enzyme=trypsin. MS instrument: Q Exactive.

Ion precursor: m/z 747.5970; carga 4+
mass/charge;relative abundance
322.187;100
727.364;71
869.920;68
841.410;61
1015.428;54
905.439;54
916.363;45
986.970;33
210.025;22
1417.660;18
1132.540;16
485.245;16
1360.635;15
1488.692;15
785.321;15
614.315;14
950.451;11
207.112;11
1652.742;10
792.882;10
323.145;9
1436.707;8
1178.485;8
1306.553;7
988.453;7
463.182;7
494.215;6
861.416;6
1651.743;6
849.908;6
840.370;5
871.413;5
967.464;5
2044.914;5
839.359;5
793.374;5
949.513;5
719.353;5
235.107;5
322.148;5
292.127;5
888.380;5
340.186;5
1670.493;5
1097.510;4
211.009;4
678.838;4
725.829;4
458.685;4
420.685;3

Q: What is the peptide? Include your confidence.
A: GQHPSYDMVYAGPMPEIFPNRYDFR - 0.99

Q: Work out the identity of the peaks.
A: y2 322.19, y7 967.46, y9++ 614.32, y10++ 678.84, y11++ 727.36, y11+++ 485.25, y12++ 792.88, y13++ 841.41, y14++ 869.92, y15++ 905.44, y16++ 986.97, b3 323.15, b7 785.32, b8 916.36, b8++ 458.69, b9 1015.43, b10 1178.49, b12 1306.55, y4-NH3++ 292.13, y7-NH3 950.45, y8-NH3 1097.51, YA-CO internal 207.11, YA internal 235.11, HPS internal 322.15, PEI internal 340.19, PSYD internal 463.18

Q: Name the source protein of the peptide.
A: Mitochondrial RNA binding protein 1 (C4B63_28g112, A0A2V2VBZ1, Trypanosoma cruzi), residues 764 to 788 (other genes whose proteins hold it: 3).

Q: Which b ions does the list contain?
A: b3, b7, b8, b9, b10 and b12.

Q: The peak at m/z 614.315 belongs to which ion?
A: The identity of the m/z 614.315 peak is y9++: the last 9 residues (IFPNRYDFR), charge 2+.